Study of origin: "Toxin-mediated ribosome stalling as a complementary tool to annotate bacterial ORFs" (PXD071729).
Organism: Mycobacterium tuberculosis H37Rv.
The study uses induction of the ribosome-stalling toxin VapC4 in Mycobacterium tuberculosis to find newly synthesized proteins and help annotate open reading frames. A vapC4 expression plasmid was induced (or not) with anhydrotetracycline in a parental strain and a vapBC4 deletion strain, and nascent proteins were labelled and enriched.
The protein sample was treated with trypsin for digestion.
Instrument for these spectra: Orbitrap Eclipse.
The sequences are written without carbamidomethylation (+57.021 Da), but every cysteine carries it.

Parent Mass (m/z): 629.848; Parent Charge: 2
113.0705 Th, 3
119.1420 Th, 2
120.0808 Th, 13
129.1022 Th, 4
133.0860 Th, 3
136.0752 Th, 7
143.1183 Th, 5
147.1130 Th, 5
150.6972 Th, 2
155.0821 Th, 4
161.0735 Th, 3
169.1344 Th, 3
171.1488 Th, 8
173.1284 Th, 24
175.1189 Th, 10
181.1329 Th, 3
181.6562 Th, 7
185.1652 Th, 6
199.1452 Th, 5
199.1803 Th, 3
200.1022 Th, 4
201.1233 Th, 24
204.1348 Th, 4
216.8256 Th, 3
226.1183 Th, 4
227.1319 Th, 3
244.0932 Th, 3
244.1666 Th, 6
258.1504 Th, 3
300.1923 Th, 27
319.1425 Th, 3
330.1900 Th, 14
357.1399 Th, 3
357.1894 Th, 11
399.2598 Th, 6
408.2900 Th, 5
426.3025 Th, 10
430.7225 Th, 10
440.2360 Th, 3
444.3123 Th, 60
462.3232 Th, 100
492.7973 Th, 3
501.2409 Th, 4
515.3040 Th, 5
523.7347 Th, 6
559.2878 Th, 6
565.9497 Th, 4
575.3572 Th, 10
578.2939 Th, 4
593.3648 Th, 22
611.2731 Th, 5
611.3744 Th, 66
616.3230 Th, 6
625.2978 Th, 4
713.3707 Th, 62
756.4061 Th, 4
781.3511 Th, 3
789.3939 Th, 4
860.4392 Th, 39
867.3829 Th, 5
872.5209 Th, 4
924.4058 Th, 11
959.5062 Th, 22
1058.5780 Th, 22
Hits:
* TVVVFPGQGAQR [near certain, 99%]
Molecular formula: C56H91N17O16
Matched intensity: 37%
Bond coverage: 6 of 11
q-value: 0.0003
Peak assignments: 713.37 [y7] | 860.44 [y8] | 300.19 [b3] | 201.12 [b2] | 173.13 [a2] | 1058.58 [y10] | 959.51 [y9] | 120.08 [immonium F] | 357.19 [y7²⁺] | 175.12 [y1] | 430.72 [y8²⁺] | 399.26 [b4] | 616.32 [y6]